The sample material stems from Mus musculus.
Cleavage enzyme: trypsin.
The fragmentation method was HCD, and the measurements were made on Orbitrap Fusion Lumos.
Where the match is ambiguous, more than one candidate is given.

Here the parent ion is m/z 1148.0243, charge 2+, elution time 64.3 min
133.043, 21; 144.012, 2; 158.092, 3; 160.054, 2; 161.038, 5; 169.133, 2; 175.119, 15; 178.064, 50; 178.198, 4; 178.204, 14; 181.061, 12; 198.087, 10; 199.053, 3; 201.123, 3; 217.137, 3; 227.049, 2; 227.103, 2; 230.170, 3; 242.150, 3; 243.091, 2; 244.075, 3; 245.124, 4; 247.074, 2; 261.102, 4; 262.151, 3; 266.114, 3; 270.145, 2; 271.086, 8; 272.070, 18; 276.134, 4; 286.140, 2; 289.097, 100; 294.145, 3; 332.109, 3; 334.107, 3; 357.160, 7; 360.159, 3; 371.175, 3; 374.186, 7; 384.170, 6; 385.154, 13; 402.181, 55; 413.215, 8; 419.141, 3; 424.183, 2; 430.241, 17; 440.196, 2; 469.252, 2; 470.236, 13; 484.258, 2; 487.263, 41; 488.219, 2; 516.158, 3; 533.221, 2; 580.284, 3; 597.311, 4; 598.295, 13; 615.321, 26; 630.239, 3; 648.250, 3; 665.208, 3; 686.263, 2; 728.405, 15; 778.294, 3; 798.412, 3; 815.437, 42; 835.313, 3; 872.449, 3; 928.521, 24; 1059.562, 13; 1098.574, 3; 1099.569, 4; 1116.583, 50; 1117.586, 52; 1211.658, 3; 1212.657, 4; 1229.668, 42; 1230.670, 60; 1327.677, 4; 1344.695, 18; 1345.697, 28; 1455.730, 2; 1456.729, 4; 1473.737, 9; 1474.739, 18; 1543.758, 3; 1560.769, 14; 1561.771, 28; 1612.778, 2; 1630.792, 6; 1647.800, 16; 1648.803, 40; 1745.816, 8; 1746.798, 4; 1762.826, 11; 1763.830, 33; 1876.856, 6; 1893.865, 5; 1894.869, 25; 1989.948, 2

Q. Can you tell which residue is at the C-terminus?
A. R, that is, arginine.

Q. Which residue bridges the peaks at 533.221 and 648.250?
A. Gap: 115.029 | Match: aspartate (D) | Residue mass: 115.027

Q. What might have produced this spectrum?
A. C(+57.02)QLMDSSEDLGMLSIQGPASR, confident

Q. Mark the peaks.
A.
m/z 175.119: y1
m/z 262.151: y2
m/z 430.241: y4
m/z 487.263: y5
m/z 615.321: y6
m/z 728.405: y7
m/z 815.437: y8
m/z 928.521: y9
m/z 1059.562: y10
m/z 1116.583: y11
m/z 1229.668: y12
m/z 1344.695: y13
m/z 1473.737: y14
m/z 1560.769: y15
m/z 1647.800: y16
m/z 1762.826: y17
m/z 1893.865: y18
m/z 289.097: b2
m/z 402.181: b3
m/z 533.221: b4
m/z 648.250: b5
m/z 158.092: y1-NH3
m/z 245.124: y2-NH3
m/z 413.215: y4-NH3
m/z 469.252: y5-H2O
m/z 470.236: y5-NH3
m/z 597.311: y6-H2O
m/z 598.295: y6-NH3
m/z 798.412: y8-NH3
m/z 1098.574: y11-H2O
m/z 1211.658: y12-H2O
m/z 1327.677: y13-NH3
m/z 1455.730: y14-H2O
m/z 1745.816: y17-NH3
m/z 1876.856: y18-NH3
m/z 271.086: b2-H2O
m/z 272.070: b2-NH3
m/z 384.170: b3-H2O
m/z 385.154: b3-NH3
m/z 630.239: b5-H2O
m/z 133.043: a1
m/z 261.102: a2
m/z 374.186: a3
m/z 201.123: int LS
m/z 242.150: int QL
m/z 247.074: int MD
m/z 286.140: int DLG
m/z 332.109: int SED
m/z 334.107: int MDS
m/z 360.159: int LMD
m/z 419.141: int DSSE
m/z 488.219: int QLMD
m/z 1099.569: y11-H2O isotope
m/z 1117.586: y11 isotope
m/z 1230.670: y12 isotope
m/z 1345.697: y13 isotope
m/z 1456.729: y14-H2O isotope